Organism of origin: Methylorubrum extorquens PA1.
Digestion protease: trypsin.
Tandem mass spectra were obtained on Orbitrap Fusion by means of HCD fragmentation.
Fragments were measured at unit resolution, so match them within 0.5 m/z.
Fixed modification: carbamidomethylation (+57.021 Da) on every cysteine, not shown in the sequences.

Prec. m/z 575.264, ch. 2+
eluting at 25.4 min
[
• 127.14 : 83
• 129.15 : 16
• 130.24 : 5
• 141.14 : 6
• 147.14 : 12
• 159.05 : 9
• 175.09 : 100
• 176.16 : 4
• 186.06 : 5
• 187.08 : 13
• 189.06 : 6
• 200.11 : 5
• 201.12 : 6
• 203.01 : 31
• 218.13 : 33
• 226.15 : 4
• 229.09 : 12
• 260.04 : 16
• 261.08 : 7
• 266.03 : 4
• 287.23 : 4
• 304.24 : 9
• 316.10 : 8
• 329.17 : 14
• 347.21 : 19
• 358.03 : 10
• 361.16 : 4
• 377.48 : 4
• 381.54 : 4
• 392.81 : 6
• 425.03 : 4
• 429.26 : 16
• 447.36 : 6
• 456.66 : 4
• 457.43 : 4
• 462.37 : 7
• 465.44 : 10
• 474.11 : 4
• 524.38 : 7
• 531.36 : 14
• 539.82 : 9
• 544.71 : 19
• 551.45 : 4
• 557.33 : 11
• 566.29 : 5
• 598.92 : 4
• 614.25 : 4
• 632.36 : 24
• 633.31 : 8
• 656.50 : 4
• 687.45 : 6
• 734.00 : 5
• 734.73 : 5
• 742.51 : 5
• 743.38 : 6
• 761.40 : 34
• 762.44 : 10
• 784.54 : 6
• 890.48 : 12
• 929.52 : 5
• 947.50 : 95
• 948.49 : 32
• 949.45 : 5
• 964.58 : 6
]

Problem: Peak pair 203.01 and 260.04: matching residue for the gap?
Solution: Gap of 57.03 observed, consistent with residue mass 57.02 for glycine (G).

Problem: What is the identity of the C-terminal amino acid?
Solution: R = arginine.

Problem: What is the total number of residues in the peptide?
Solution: The peptide has 10 residues.

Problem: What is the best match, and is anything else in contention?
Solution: AMGEETNLER (secure, 99%)

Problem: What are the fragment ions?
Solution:
m/z 175.09: a2 or y1
m/z 203.01: b2
m/z 260.04: b3
m/z 287.23: y2-NH3
m/z 304.24: y2
m/z 361.16: a4
m/z 465.44: y8-H2O^2
m/z 531.36: y4
m/z 539.82: y9^2
m/z 566.29: precursor-H2O^2
m/z 614.25: y5-H2O
m/z 632.36: y5
m/z 633.31: y5 isotope
m/z 743.38: y6-H2O
m/z 761.40: y6
m/z 762.44: y6 isotope
m/z 890.48: y7
m/z 929.52: y8-H2O
m/z 947.50: y8
m/z 948.49: y8 isotope

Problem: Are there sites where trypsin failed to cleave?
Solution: None present.